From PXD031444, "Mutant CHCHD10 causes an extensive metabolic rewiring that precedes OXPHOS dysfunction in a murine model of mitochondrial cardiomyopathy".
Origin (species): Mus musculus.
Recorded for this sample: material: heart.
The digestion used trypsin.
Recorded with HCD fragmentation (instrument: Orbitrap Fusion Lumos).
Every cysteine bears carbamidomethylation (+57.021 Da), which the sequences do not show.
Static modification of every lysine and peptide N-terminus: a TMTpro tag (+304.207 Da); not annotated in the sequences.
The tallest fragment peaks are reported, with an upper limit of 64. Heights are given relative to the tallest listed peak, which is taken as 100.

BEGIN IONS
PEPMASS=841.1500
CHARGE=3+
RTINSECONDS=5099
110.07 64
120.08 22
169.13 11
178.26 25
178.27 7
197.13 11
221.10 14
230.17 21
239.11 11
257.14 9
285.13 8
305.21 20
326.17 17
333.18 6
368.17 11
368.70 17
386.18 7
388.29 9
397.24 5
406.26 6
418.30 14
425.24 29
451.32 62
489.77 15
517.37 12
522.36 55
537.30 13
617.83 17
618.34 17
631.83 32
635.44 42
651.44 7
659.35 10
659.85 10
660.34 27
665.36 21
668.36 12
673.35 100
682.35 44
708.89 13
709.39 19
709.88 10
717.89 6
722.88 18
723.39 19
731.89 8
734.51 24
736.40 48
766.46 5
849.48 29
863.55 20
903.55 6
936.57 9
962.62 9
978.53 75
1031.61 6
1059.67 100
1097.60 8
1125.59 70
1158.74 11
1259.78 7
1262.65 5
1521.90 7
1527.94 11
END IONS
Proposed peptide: TMQALEFHTVPVEVLAK
Confidence: 0.99
Mods: only the fixed ones
Molecular formula: C103[13C]14H191N23[15N]4O31S
Intensity explained: 77%
Bond coverage: 16 of 16
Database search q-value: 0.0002
Protein match: Galectin-3-binding protein (Lgals3bp, Q07797)
Residues: 377-393
Marked peaks: Imm-H = 110.07; Imm-F = 120.08; int. VP-CO = 169.13; int. VP = 197.13; int. HT-H2O = 221.10; int. HT = 239.11; int. FH-CO = 257.14; int. FH = 285.13; whole tag = 305.21; int. PVE = 326.17; int. FHT-H2O = 368.17; int. FHT = 386.18; int. TVPV = 397.24; b1 = 406.26; int. VPVE = 425.24; y1 = 451.32; y2 = 522.36; b2 = 537.30; b8++ = 631.83; y3 = 635.44; b3 = 665.36; b9-H2O++ = 673.35; b9++ = 682.35; b10-H2O++ = 722.88; b10-H2O++ iso1 = 723.39; b10++ = 731.89; y4 = 734.51; b4 = 736.40; b5 = 849.48; y5 = 863.55; y6 = 962.62; b6 = 978.53; y7 = 1059.67; a7 = 1097.60; b7 = 1125.59; y8 = 1158.74; y9 = 1259.78; b8 = 1262.65